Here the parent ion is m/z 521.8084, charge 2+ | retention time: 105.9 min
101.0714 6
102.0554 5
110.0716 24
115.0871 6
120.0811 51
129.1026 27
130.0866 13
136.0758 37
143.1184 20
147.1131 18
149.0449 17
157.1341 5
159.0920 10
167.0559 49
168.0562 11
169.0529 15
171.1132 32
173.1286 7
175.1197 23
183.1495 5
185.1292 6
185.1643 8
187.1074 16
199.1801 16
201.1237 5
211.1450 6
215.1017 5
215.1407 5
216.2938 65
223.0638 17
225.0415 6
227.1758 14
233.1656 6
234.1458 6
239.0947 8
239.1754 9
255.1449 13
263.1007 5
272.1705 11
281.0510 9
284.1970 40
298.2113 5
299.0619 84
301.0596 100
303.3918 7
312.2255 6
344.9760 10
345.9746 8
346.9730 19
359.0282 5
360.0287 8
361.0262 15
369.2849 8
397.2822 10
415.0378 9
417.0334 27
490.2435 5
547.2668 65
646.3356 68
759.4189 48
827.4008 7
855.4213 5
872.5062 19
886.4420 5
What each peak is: 175.12 y1; 272.17 y2; 490.24 y4; 547.27 y5; 646.34 y6; 759.42 y7; 872.51 y8; 171.11 b2; 284.20 b3; 397.28 b4; 255.14 y2-NH3; 143.12 a2; 369.28 a4; 298.21 AIL internal
Likeliest peptide: VAILVGSMPR
Reliability: 0.99
Mods: none; Molecular formula: C46H83N13O12S; Theoretical neutral mass: 1041.6005 Da; Mass error: +1.7 ppm; Intensity explained: 31%; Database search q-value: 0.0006; Source protein: Malate dehydrogenase, cytoplasmic (MDH1, P40925); Taxon: Homo sapiens; Stretches of unproven order: V1-A2, S7-M8

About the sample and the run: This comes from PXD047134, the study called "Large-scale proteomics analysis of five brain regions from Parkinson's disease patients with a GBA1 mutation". Derived from Homo sapiens. Tissue lysed in 5% SDS, S-Trap digestion with trypsin, nanoUPLC C18 (T3 HSS) 150 min gradient, Q Exactive HFX, data-dependent acquisition Top20. enzyme=trypsin. The spectra were recorded with HCD fragmentation.